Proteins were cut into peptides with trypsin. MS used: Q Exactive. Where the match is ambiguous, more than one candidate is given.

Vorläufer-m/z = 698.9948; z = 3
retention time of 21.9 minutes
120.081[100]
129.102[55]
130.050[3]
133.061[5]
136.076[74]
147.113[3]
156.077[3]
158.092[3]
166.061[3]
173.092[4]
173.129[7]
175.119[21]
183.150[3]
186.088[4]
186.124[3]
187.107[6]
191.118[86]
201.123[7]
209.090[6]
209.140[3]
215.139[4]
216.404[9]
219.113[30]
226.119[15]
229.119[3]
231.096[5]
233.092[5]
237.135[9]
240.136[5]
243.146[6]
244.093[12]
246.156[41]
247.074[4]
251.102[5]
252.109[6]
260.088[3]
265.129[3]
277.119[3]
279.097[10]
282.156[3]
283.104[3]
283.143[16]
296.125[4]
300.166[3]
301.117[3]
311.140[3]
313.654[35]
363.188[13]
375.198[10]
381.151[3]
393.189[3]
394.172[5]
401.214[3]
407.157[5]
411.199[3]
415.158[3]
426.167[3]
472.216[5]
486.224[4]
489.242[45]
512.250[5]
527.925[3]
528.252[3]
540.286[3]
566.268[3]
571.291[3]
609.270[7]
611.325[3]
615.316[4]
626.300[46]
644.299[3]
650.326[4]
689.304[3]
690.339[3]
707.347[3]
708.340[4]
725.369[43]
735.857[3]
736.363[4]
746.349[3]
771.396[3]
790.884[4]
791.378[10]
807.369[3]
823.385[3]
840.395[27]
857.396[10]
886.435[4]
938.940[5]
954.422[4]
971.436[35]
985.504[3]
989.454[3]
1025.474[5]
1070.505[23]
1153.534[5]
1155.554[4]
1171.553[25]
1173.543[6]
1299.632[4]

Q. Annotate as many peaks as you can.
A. 175.119 y1 | 246.156 y2 | 375.198 y3 | 489.242 y4 | 626.300 y5 | 313.654 y5^2+ | 725.369 y6 | 363.188 y6^2+ | 840.395 y7 | 971.436 y8 | 486.224 y8^2+ | 1070.505 y9 | 1171.553 y10 | 650.326 y11^2+ | 707.347 y12^2+ | 735.857 y13^2+ | 857.396 y15^2+ | 938.940 y16^2+ | 219.113 b2 | 1025.474 b9 | 158.092 y1-NH3 | 472.216 y4-NH3 | 609.270 y5-NH3 | 708.340 y6-NH3 | 1153.534 y10-H2O | 790.884 y14-H2O^2+ | 791.378 y14-NH3^2+ | 191.118 a2 | 173.129 internal-TV-CO | 186.088 internal-QG | 201.123 internal-TV | 209.140 internal-VH-CO | 237.135 internal-VH | 243.146 internal-NK | 244.093 internal-DQ | 247.074 internal-MD | 251.102 internal-YD-CO | 252.109 internal-HN | 279.097 internal-YD | 283.143 internal-FY-CO | 300.166 internal-GNK | 311.140 internal-FY | 381.151 internal-HNE | 401.214 internal-GNKT | 407.157 internal-YDQ | 415.158 internal-DQGN | 426.167 internal-FYD | 120.081 F immonium | 136.076 Y immonium | 736.363 y13^2+ M+1

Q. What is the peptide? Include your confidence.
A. {"AFYDQGNKTVMDVHNEAR": "confident"}

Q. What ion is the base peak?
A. The annotation at m/z 120.081 is F immonium, which stands for the immonium ion of phenylalanine.

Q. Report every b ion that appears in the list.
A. b2 and b9.

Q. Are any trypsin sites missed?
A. 1; cleavage was missed after K8.